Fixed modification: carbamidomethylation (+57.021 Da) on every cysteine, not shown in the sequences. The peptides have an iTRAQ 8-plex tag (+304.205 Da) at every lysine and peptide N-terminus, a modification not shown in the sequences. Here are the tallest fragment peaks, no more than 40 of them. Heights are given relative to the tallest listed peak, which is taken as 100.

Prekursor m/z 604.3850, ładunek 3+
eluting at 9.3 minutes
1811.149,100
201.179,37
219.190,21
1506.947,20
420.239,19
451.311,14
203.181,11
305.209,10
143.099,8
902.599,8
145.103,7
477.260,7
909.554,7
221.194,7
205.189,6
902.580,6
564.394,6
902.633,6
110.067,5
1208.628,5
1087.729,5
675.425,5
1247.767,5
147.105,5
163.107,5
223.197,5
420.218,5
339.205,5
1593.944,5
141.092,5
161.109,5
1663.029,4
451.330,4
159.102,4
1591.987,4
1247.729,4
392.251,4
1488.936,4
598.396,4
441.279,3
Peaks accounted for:
  1811.149 parent+
  420.239 b1+
  451.311 y1+
  305.209 whole tag
  902.599 y5+
  477.260 b2+
  909.554 b3+
  564.394 y2+
  675.425 y3-NH3+
  1247.767 b6+
  392.251 a1+
  598.396 parent-H2O+++
Proposed peptides:
#1 DGKPIQLK, confident
Formula: C61[13C]21H143N20[15N]3O21
Calculated monoisotopic mass: 1810.1444 Da
Bond coverage: 5 of 7
Neutral mass: 1810.133 Da
Residues whose order the peaks leave open: P4-Q6

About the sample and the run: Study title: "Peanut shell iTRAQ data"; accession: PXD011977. The sample derives from Arachis hypogaea. Sample details: run type: fraction series; material: shell; extract: high-pH reversed-phase peptide fraction; itraq channels: mixed treatment conditions. Protein cleavage by trypsin. MS used: TripleTOF 5600.